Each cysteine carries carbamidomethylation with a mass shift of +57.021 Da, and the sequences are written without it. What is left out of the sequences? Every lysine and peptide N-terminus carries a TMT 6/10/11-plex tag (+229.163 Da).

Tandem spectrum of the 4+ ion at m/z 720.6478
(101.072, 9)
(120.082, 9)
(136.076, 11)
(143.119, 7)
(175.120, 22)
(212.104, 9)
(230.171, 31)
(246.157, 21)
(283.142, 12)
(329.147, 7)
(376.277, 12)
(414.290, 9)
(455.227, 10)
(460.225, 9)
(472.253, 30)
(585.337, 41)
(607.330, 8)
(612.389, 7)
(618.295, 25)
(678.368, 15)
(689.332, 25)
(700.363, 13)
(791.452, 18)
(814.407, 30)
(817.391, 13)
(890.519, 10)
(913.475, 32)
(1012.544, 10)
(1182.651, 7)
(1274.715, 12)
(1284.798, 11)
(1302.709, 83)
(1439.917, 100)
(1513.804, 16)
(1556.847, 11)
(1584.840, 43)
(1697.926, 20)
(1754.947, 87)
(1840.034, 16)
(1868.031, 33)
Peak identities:
ion	m/z
y1	175.120
y2	246.157
y4	472.253
y5	585.337
y6	700.363
y7	814.407
y8	913.475
y9	1012.544
y11	1182.651
b2	460.225
b4	618.295
b5	689.332
b6	817.391
b9	1302.709
b11	1513.804
b12	1584.840
b13	1697.926
b14	1754.947
b15	1868.031
y4-17	455.227
a9	1274.715
a12	1556.847
a15	1840.034
int. PN	212.104
int. PNA	283.142
int. VND	329.147
immonium Q	101.072
intact tag	230.171
Plausible peptides: {"DDSAAQAGKPNALGLVVNDLPEAR": "99%"}
Elemental formula: C118[13C]8H209N33[15N]2O41
Precursor mass error: +2.3 ppm
Intensity explained: 76%
Bond coverage: 17 of 23
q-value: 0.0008
Protein: Probable periplasmic serine endoprotease DegP-like (H16_A2560, Q0K8M8)
Taxon: Cupriavidus necator
Neutral mass: 2878.562 Da

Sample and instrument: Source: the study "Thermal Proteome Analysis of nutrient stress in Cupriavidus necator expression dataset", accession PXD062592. The analysed material came from Cupriavidus necator H16. Experimental condition: strain: H16; material: cells. Protein cleavage by trypsin. Data were collected on Q Exactive. Fragment peaks have been charge-reduced to 1+ wherever their charge could be determined.